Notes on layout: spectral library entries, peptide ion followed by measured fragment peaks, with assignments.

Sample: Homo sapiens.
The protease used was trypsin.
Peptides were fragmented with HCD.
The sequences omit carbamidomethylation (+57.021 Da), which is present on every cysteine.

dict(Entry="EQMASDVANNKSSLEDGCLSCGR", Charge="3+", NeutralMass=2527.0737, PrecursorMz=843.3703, peakList=[
    (371.140,100.0,"b3-H2O"),
    (240.099,90.2,"b2-H2O"),
    (258.110,83.3,"b2"),
    (1070.978,75.0,"y20 2+ M+1"),
    (1034.962,73.0,"y19 2+"),
    (809.343,66.4,"y7"),
    (1135.998,62.4,"y21 2+"),
    (1053.416,57.6,"y9"),
    (129.067,52.1),
    (1070.484,50.0,"y20 2+"),
    (442.178,48.3,"b4-H2O"),
    (479.204,47.9,"y4"),
    (924.370,46.6,"y8"),
    (884.395,42.1,"y16 2+"),
    (1340.566,38.7,"y12"),
    (104.054,34.1,"imm M"),
    (991.446,31.5,"y18 2+"),
    (147.077,26.3),
    (933.926,24.3,"y17 2+"),
    (592.291,23.8,"y5"),
    (295.141,23.6),
    (1253.535,22.0,"y11"),
    (1166.501,20.9,"y10"),
    (1254.524,20.3),
    (102.056,20.0,"a1"),
    (389.150,19.7,"b3"),
    (644.232,18.2,"b6-H2O"),
    (848.875,17.2,"y15 2+"),
    (1026.439,15.0,"y19-NH3 2+"),
    (792.354,14.8,"y14 2+ M+1"),
    (392.171,14.8,"y3"),
    (752.324,14.2,"y6"),
    (232.142,12.7,"y2"),
    (129.103,12.3),
    (620.029,12.2),
    (241.082,12.0,"b2-NH3"),
    (926.367,11.4),
    (405.146,11.0,"internal MASD"),
    (343.144,10.8),
    (1062.467,10.7,"y20-NH3 2+ M+1"),
    (529.211,10.7,"b5-H2O"),
    (212.104,10.4),
    (734.827,10.3,"y13 2+"),
    (982.931,10.0,"y18-NH3 2+"),
    (1061.456,9.5),
    (1127.485,9.5,"y21-NH3 2+"),
    (875.881,9.5,"y16-NH3 2+"),
    (203.086,9.1,"internal MA"),
    (791.851,9.1,"y14 2+"),
    (840.364,8.7,"y15-NH3 2+"),
    (223.072,8.2),
    (743.307,7.9,"b7-H2O"),
    (226.120,7.6),
    (1008.984,7.6),
    (373.174,7.3,"internal ASDV"),
    (701.376,7.3),
    (1061.974,7.2,"y20-NH3 2+"),
    (1468.644,7.2,"y13"),
    (1087.543,7.2),
    (1167.490,7.1),
    (755.412,7.0),
    (875.386,6.6,"y16-H2O 2+"),
    (1025.957,4.2,"y19-H2O 2+"),
    (302.135,4.2,"internal SDV")
])
Confidence in the match: 0.99